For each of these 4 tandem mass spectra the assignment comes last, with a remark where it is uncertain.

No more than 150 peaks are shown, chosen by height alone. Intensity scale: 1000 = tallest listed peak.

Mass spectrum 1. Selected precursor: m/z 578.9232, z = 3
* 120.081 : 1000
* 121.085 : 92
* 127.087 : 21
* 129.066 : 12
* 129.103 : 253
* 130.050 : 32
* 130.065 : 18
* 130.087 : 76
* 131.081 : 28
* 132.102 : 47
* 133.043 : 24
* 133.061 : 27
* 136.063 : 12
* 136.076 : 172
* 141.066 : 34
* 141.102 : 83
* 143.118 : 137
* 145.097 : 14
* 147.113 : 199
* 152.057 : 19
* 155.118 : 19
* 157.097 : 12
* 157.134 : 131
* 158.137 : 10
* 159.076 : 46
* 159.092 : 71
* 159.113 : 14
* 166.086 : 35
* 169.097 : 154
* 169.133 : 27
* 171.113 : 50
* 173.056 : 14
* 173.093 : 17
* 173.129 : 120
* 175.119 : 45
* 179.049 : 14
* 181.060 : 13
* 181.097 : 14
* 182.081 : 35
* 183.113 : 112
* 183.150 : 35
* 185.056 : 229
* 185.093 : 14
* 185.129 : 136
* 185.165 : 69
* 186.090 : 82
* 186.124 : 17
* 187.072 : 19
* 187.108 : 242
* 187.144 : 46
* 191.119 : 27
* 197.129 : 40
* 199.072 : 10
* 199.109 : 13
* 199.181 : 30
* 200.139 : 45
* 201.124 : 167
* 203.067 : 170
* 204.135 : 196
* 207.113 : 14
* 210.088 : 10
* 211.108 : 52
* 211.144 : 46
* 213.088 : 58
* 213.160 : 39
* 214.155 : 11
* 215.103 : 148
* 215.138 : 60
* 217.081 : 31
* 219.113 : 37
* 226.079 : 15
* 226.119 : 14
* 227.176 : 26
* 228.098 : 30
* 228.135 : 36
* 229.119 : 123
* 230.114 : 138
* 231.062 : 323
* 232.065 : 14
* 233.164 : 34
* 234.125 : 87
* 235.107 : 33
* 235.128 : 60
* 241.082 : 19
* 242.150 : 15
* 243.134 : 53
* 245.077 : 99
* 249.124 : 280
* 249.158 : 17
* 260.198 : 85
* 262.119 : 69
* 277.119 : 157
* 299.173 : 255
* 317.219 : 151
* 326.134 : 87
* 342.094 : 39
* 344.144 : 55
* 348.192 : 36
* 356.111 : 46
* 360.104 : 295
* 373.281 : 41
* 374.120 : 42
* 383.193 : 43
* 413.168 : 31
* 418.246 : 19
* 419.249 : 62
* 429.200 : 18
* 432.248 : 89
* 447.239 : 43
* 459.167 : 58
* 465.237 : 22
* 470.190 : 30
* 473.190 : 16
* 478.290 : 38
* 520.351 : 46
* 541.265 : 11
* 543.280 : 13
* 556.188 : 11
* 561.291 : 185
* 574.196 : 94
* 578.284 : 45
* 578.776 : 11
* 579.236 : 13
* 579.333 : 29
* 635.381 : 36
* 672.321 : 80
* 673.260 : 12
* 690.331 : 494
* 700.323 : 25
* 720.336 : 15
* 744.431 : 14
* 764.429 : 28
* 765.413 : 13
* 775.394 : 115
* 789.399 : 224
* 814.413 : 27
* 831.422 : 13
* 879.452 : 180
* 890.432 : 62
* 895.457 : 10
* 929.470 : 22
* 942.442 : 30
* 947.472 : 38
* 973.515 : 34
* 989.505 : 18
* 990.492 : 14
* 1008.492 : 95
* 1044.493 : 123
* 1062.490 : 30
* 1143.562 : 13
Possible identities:
#1 DDEVDVDGTVEEDLGK, probability 99%
Marked peaks:
| m/z | ion |
|---|---|
| 147.113 | y1 |
| 204.135 | y2 |
| 317.219 | y3 |
| 159.113 | y3^2 |
| 432.248 | y4 |
| 561.291 | y5 |
| 690.331 | y6 |
| 789.399 | y7 |
| 947.472 | y9 |
| 1062.490 | y10 |
| 231.062 | b2 |
| 360.104 | b3 |
| 459.167 | b4 |
| 574.196 | b5 |
| 673.260 | b6 |
| 129.103 | y1-H2O |
| 130.087 | y1-NH3 |
| 186.124 | y2-H2O |
| 187.108 | y2-NH3 |
| 543.280 | y5-H2O |
| 672.321 | y6-H2O |
| 929.470 | y9-H2O |
| 465.237 | y9-H2O^2 |
| 1044.493 | y10-H2O |
| 1143.562 | y11-H2O |
| 342.094 | b3-H2O |
| 556.188 | b5-H2O |
| 203.067 | a2 |
| 326.134 | internal DEV-H2O |
| 344.144 | internal DEV |
| 356.111 | internal EED-H2O |
| 374.120 | internal EED |
| 429.200 | internal VDVD |
| 473.190 | internal VEED |
| 232.065 | b2 isotope |

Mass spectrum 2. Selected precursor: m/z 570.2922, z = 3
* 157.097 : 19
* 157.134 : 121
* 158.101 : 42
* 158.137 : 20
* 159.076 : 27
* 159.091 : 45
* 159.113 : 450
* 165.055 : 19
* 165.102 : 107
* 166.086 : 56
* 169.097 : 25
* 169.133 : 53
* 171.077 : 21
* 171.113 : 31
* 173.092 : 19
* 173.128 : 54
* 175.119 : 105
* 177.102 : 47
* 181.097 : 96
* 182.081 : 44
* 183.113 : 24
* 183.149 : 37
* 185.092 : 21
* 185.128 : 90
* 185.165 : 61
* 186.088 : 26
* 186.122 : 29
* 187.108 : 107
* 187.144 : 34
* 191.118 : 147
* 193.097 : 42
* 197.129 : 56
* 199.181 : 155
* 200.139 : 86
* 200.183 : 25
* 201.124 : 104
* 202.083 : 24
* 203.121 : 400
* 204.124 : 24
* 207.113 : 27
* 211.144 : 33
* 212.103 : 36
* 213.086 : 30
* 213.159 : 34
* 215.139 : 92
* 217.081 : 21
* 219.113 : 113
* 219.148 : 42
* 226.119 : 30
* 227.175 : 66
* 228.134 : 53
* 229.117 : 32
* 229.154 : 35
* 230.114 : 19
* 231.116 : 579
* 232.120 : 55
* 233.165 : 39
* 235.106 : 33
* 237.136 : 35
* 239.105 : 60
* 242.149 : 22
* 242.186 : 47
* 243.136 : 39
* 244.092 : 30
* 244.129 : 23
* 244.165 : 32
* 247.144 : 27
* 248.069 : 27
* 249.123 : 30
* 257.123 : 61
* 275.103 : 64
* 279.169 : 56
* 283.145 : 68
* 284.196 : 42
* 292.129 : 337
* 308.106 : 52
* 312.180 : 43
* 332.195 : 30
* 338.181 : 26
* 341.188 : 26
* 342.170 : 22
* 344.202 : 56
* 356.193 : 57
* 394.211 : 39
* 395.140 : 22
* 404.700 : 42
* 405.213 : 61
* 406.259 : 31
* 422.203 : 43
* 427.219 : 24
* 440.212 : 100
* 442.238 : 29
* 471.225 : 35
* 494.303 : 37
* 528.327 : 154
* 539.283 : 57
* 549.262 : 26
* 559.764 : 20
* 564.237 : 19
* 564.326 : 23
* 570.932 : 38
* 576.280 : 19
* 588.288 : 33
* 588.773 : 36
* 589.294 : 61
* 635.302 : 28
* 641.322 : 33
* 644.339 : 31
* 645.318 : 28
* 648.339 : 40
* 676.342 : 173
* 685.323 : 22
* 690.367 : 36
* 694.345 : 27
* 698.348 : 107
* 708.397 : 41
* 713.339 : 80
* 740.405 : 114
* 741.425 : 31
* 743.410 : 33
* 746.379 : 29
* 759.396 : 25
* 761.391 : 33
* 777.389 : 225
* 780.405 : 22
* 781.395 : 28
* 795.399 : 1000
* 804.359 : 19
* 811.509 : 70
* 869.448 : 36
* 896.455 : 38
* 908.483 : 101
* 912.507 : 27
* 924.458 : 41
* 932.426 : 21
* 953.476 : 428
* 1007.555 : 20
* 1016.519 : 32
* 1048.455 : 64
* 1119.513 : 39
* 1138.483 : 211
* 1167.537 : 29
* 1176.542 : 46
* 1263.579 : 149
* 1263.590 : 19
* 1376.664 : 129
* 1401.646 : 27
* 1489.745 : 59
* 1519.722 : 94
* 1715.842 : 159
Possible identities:
#1 AFILSC(cam)FEPDPQKR isolated at M+1, probability 90%
Marked peaks:
| m/z | ion |
|---|---|
| 175.119 | y1 |
| 528.327 | y4 |
| 740.405 | y6 |
| 869.448 | y7 |
| 1016.519 | y8 |
| 1176.542 | y9 |
| 588.773 | y9^2 |
| 1263.579 | y10 |
| 1376.664 | y11 |
| 1489.745 | y12 |
| 219.113 | b2 |
| 332.195 | b3 |
| 191.118 | a2 |

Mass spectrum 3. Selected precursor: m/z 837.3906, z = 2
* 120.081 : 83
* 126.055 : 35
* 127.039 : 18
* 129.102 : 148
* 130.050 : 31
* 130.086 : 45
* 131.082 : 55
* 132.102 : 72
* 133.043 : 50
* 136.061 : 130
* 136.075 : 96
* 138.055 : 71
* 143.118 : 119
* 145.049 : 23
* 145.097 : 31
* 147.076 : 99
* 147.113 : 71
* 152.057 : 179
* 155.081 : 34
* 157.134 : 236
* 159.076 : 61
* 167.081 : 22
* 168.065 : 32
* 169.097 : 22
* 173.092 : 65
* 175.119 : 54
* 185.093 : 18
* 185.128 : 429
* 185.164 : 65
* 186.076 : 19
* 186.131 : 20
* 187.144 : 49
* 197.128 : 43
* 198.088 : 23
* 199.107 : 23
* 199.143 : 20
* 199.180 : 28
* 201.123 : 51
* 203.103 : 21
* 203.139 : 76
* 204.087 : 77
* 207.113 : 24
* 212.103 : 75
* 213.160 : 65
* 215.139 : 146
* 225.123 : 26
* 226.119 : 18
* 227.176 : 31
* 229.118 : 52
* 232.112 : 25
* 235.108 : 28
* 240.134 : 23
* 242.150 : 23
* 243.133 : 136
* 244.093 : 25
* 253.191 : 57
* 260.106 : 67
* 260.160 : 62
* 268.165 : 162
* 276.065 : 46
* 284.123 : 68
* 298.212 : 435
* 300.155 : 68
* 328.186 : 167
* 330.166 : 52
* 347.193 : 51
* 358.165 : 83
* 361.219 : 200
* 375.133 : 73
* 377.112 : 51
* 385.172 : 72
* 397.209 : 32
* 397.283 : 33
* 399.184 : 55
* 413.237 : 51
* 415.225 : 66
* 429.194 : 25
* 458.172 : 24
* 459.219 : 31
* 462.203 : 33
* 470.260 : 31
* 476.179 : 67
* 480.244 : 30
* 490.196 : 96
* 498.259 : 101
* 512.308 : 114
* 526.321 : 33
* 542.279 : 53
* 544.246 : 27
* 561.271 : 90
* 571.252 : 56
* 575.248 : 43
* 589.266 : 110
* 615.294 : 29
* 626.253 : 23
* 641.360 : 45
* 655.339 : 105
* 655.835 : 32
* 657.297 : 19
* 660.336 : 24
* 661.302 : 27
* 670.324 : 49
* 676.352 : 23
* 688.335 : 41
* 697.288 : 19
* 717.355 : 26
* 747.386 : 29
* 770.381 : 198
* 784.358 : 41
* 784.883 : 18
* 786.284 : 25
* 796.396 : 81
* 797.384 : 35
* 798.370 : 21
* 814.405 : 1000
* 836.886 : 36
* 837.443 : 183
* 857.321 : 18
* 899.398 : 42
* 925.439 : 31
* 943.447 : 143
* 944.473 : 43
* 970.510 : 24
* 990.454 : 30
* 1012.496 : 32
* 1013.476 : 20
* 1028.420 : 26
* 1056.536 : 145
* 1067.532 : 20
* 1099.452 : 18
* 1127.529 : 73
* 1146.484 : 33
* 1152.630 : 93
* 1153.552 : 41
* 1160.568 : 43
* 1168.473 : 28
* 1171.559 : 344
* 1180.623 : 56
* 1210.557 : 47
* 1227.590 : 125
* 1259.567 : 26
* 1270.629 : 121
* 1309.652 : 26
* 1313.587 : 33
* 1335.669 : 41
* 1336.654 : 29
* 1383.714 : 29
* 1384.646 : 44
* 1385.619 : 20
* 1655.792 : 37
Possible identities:
#1 ATIELC(cam)STHANDASAL, probability 80%
Marked peaks:
| m/z | ion |
|---|---|
| 132.102 | y1 |
| 203.139 | y2 |
| 798.370 | y8 |
| 1146.484 | y11 |
| 1259.567 | y12 |
| 173.092 | b2 |
| 415.225 | b4 |
| 688.335 | b6 |
| 1013.476 | b9 |
| 1313.587 | b12 |
| 657.297 | b12^2 |
| 185.128 | y2-H2O |
| 155.081 | b2-H2O |
| 268.165 | b3-H2O |
| 397.209 | b4-H2O |
| 670.324 | b6-H2O |
| 145.097 | a2 |
| 660.336 | a6 |
| 133.043 | Imm-C(cam) |
| 186.131 | y2-H2O isotope |

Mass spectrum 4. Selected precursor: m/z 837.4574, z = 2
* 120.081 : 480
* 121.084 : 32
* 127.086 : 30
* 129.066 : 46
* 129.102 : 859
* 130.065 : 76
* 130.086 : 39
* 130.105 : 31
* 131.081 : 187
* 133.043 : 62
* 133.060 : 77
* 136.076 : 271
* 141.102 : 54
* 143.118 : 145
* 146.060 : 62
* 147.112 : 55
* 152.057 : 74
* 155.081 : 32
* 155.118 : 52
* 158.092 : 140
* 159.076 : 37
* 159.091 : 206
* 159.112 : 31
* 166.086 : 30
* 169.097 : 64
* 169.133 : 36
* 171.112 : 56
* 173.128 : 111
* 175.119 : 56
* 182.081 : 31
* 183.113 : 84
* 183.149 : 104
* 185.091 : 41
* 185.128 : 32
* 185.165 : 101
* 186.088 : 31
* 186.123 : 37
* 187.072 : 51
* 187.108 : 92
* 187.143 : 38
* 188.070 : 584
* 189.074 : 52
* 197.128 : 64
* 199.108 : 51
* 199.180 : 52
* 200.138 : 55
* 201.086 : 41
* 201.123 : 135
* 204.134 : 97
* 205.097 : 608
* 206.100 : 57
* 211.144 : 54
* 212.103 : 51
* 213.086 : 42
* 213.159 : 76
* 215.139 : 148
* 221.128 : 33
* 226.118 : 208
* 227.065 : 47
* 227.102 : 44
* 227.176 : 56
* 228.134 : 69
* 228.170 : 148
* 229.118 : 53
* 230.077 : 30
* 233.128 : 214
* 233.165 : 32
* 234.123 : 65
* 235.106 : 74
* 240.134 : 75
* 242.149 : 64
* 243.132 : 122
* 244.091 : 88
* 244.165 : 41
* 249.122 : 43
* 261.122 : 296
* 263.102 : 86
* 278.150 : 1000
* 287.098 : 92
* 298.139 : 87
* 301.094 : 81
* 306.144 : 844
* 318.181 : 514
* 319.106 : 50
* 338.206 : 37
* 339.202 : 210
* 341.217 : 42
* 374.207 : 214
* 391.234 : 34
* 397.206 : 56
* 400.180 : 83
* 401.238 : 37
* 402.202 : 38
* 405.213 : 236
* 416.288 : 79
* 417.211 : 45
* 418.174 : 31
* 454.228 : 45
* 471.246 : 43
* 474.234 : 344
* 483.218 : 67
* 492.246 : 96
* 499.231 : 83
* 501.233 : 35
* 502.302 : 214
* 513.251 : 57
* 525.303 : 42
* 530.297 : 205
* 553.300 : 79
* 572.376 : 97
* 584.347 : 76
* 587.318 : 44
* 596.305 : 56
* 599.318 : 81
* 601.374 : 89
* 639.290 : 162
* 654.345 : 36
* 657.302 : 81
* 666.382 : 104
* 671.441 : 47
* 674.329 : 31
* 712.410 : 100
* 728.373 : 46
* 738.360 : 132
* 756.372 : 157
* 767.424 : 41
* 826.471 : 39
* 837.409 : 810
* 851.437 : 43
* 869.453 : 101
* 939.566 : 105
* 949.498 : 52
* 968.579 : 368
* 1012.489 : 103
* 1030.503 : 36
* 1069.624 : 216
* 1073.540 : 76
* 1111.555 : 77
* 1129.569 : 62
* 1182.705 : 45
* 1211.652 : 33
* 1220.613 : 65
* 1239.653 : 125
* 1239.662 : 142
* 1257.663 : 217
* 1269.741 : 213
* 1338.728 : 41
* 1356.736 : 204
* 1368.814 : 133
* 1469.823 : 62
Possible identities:
#1 VKPYLPQIC(cam)GTVLW, probability 85%
Marked peaks:
| m/z | ion |
|---|---|
| 205.097 | y1 |
| 318.181 | y2 |
| 1073.540 | y9 |
| 228.170 | b2 |
| 601.374 | b5 |
| 939.566 | b8 |
| 1257.663 | b11 |
| 1356.736 | b12 |
| 1469.823 | b13 |
| 211.144 | b2-NH3 |
| 584.347 | b5-NH3 |
| 1239.653 | b11-H2O |
| 1338.728 | b12-H2O |
| 133.043 | Imm-C(cam) |
| 136.076 | Imm-Y |
| 159.091 | Imm-W |
| 206.100 | y1 isotope |

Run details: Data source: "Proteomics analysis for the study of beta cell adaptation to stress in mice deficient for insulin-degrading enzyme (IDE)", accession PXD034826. Species sampled: Mus musculus. The digesting enzyme was trypsin. Spectrometer: timsTOF. Note that fragments of known charge are reported as if singly charged.